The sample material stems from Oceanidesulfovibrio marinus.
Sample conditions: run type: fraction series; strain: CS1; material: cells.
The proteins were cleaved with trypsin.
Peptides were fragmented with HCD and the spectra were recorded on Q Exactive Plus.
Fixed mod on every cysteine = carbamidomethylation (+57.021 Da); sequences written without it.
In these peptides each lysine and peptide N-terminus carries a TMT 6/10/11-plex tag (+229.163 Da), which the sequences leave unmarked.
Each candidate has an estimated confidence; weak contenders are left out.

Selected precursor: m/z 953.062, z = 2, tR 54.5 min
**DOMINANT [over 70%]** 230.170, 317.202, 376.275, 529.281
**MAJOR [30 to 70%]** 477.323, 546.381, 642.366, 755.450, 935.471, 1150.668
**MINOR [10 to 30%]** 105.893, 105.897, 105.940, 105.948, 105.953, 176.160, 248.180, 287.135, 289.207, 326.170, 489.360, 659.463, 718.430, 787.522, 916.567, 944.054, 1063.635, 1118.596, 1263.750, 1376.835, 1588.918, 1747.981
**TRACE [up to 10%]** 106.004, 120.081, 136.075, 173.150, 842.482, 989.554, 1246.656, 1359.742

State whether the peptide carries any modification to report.
No, none to report.

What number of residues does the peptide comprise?
Residues: 13.

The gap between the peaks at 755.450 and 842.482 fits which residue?
Observed difference: 87.032. Matching residue: serine (S). Residue mass: 87.032.

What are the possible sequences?
SPDLISFEQLGLK
Confidence: 0.99

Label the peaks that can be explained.
376.275 → y1
489.360 → y2
546.381 → y3
659.463 → y4
787.522 → y5
916.567 → y6
1063.635 → y7
1150.668 → y8
1263.750 → y9
1376.835 → y10
1588.918 → y12
317.202 → b1
529.281 → b3
642.366 → b4
755.450 → b5
842.482 → b6
989.554 → b7
1118.596 → b8
1246.656 → b9
1359.742 → b10
289.207 → a1
944.054 → parent-H2O^2+
326.170 → int(PDL)
120.081 → imm F
230.170 → cleaved tag

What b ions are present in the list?
b1, b3, b4, b5, b6, b7, b8, b9 and b10.

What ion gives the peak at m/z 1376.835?
That peak, m/z 1376.835, is y10: the last 10 residues (LISFEQLGLK), charge 1+.

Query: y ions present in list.
y1, y2, y3, y4, y5, y6, y7, y8, y9, y10 and y12.

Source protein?
Uncharacterized protein (E8L03_19445, A0ABX6NJX2), residues 28 to 40.